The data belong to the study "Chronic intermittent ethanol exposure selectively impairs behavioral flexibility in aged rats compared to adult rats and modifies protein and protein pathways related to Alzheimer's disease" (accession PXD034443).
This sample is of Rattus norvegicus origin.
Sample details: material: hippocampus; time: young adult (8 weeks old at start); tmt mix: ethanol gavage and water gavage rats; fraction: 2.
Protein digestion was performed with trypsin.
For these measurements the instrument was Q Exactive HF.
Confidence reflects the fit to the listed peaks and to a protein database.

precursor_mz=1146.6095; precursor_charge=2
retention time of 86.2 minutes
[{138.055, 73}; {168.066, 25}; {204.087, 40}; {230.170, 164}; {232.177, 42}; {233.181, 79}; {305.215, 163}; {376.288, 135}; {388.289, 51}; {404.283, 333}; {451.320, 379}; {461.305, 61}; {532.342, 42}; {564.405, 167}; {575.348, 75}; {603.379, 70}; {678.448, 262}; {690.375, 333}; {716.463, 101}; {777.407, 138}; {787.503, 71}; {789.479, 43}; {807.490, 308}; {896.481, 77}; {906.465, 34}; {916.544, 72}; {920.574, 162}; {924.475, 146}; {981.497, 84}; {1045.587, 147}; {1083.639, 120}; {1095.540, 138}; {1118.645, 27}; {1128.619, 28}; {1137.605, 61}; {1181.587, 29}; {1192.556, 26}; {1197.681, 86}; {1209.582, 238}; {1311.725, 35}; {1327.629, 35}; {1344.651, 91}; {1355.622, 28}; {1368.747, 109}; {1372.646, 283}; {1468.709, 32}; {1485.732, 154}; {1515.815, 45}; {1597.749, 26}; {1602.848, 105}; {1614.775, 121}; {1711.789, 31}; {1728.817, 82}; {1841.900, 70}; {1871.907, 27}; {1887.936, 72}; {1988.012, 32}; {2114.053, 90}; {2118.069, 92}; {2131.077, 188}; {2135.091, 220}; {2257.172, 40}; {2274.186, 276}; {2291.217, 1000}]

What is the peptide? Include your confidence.
[TMTpro]-VGNDSFGNNYIENLK[TMTpro]
Probability: 0.99

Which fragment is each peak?
451.320 -> y1; 404.283 -> b1; 690.375 -> b4; 807.490 -> y4; 1372.646 -> b10; 678.448 -> y3; 1209.582 -> b9; 564.405 -> y2; 305.215 -> whole tag; 920.574 -> y5; 1485.732 -> b11; 924.475 -> b6; 777.407 -> b5; 1095.540 -> b8; 376.288 -> a1; 1614.775 -> b12; 1083.639 -> y6; 1368.747 -> y9; 1602.848 -> y11; 1344.651 -> a10; 1197.681 -> y7; 981.497 -> b7; 1728.817 -> b13; 896.481 -> a6; 575.348 -> b3; 1841.900 -> b14; 1137.605 -> precursor-H2O++; 461.305 -> b2; 1515.815 -> y10; 789.479 -> y4-H2O; 1311.725 -> y8; 906.465 -> b6-H2O; 1468.709 -> b11-NH3; 1711.789 -> b13-NH3; 1181.587 -> a9; 1355.622 -> b10-NH3; 1871.907 -> y14-NH3; 1192.556 -> b9-NH3; 1597.749 -> b12-NH3

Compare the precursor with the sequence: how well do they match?
A theoretical m/z of 1146.6094 puts the error at +0.1 ppm.

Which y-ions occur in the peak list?
y1, y2, y3, y4, y5, y6, y7, y8, y9, y10 and y11.

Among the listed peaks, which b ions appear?
b1, b2, b3, b4, b5, b6, b7, b8, b9, b10, b11, b12, b13 and b14.